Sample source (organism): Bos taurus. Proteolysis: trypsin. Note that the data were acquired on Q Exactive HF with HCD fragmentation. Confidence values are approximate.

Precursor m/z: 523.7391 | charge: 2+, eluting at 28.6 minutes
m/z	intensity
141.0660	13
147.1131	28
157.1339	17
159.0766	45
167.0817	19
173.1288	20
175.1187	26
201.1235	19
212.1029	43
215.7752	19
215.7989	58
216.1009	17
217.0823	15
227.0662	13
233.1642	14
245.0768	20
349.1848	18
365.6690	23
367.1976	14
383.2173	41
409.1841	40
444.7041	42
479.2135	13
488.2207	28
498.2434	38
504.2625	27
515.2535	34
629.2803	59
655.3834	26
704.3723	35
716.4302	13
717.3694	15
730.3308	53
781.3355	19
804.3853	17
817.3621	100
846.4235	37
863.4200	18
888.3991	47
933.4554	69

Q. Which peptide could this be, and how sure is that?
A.
  ASASTMDHAR, 99%

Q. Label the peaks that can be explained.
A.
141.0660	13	b2-H2O
147.1131	28	unassigned
157.1339	17	unassigned
159.0766	45	b2
167.0817	19	unassigned
173.1288	20	unassigned
175.1187	26	y1
201.1235	19	unassigned
212.1029	43	b3-H2O
215.7752	19	unassigned
215.7989	58	unassigned
216.1009	17	unassigned
217.0823	15	unassigned
227.0662	13	unassigned
233.1642	14	unassigned
245.0768	20	unassigned
349.1848	18	unassigned
365.6690	23	y6++
367.1976	14	unassigned
383.2173	41	y3
409.1841	40	y7++
444.7041	42	y8++
479.2135	13	y9-H2O++
488.2207	28	y9++
498.2434	38	y4
504.2625	27	unassigned
515.2535	34	unassigned
629.2803	59	y5
655.3834	26	unassigned
704.3723	35	unassigned
716.4302	13	unassigned
717.3694	15	unassigned
730.3308	53	y6
781.3355	19	unassigned
804.3853	17	unassigned
817.3621	100	y7
846.4235	37	unassigned
863.4200	18	unassigned
888.3991	47	y8
933.4554	69	unassigned

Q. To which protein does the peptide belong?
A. Myelin basic protein (MBP, P02687), residues 14 to 23.

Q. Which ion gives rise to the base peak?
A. m/z: 817.3621 | Ion: y7 | Description: the last 7 residues (STMDHAR), charge 1+